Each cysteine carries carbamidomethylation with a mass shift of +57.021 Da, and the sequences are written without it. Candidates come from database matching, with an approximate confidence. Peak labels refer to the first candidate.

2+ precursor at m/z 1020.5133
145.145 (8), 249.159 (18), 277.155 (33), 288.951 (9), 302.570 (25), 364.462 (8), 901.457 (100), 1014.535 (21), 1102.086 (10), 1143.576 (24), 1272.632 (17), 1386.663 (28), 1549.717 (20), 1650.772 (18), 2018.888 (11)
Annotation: a(2) 249.159, b(2) 277.155, y(7) 901.457, y(8) 1014.535, y(9) 1143.576, y(10) 1272.632, y(11) 1386.663, y(12) 1549.717, y(13) 1650.772
Shortlist:
#1 YLLTYNEEIPCEQLVR, very strong, 99%
PTMs: only the fixed ones
Formula: C91H142N22O29S
Precursor error: +4.2 ppm
Explained intensity: 80%
Cleavages seen: 8 of 15
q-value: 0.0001
Taxon: Aspergillus brasiliensis
Neutral mass: 2039.012 Da
Order not shown by the fragments: Y1-L2, P10-R16

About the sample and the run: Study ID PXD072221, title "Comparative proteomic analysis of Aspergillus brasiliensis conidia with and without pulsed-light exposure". The biological material was derived from Aspergillus brasiliensis CBS 101740. Recorded for this sample: strain: CBS 101740; material: conidia; treatment: pulsed light; dose: 1.24 J/cm2. Digest: trypsin. Data acquired on Q Exactive HF.